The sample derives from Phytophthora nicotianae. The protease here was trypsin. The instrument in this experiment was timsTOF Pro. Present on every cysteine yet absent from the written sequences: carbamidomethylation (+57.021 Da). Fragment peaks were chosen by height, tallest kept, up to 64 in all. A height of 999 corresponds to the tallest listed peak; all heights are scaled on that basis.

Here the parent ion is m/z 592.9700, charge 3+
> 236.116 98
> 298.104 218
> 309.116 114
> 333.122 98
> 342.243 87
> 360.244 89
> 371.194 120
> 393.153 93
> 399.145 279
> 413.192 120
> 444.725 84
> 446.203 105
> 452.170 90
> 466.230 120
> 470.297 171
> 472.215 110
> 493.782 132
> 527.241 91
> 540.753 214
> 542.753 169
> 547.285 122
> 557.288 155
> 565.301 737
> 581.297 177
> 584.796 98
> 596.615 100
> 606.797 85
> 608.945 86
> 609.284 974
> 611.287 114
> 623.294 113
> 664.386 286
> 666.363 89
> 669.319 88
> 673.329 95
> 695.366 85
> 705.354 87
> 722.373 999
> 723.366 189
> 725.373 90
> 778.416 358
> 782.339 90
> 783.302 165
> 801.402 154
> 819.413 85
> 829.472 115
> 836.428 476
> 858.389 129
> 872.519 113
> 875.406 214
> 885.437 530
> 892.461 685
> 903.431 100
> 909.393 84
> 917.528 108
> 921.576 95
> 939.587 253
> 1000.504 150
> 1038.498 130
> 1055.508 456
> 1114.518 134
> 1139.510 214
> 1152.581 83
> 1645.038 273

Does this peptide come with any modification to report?
No, none.

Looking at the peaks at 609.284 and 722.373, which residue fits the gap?
The residue matching the gap of 113.089 is leucine or isoleucine (L/I), residue mass 113.084.

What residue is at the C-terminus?
K, lysine.

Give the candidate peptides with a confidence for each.
* HCTPIIYNNVVTSMK | high, 99%

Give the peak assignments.
b3 399.145
y4 466.230
y5-H2O 547.285
y5 565.301
y10²⁺ 584.796
b10²⁺ 606.797
b5 609.284
b6 722.373
y7 778.416
b7 885.437
y8 892.461
y9-NH3 1038.498
y9 1055.508

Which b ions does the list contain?
b3, b5, b6, b7 and b10.

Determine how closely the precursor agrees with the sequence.
The calculated m/z comes out at 592.9639, for an error of +10.3 ppm.

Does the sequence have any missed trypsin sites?
Zero missed sites.